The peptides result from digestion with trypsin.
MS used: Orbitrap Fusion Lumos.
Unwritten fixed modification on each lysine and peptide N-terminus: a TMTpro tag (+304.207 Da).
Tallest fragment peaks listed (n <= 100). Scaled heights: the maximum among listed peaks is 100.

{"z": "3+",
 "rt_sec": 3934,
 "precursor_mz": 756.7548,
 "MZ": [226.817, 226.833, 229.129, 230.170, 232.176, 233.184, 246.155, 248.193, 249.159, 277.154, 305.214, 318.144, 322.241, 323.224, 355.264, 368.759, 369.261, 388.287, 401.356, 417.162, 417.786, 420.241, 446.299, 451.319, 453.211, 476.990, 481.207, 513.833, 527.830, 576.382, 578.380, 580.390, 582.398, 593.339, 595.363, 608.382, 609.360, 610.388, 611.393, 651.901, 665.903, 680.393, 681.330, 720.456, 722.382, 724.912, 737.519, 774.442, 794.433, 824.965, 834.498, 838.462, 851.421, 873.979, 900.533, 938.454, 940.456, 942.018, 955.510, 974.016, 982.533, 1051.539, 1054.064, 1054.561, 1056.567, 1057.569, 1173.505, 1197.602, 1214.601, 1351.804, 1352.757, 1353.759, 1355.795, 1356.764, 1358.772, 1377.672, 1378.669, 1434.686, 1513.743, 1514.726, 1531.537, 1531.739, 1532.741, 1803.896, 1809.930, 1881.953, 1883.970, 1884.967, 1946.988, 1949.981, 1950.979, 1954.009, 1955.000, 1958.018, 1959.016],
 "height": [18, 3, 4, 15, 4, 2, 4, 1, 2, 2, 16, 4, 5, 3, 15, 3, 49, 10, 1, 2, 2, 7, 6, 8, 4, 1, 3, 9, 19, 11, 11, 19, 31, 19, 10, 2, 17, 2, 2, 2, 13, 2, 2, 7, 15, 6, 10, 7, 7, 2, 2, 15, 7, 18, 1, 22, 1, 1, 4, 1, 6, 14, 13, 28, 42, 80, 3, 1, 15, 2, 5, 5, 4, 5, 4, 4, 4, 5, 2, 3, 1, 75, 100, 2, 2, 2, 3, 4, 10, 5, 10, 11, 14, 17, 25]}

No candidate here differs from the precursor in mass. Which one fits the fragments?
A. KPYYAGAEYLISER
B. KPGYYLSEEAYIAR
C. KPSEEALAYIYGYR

B, KPGYYLSEEAYIAR. Compare the matched b and y ions: 6 for A, 20 for B and 5 for C.

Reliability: 99%
Interpreted peaks:
y2-NH3	229.129
y2	246.155
cleaved tag	305.214
int(PGY)	318.144
b1^2	369.261
int(SEEA)	417.162
b2^2	417.786
b3^2	446.299
int(PGYY)	481.207
b4^2	527.830
y5	593.339
b5^2	609.360
b6^2	665.903
y6	722.382
b1	737.519
b9^2	838.462
y7	851.421
b10^2	873.979
y8	938.454
b11^2	955.510
y9	1051.539
y10	1214.601
y11	1377.672
y11 isotope	1378.669
y12	1434.686
y13	1531.739
y13 isotope	1532.741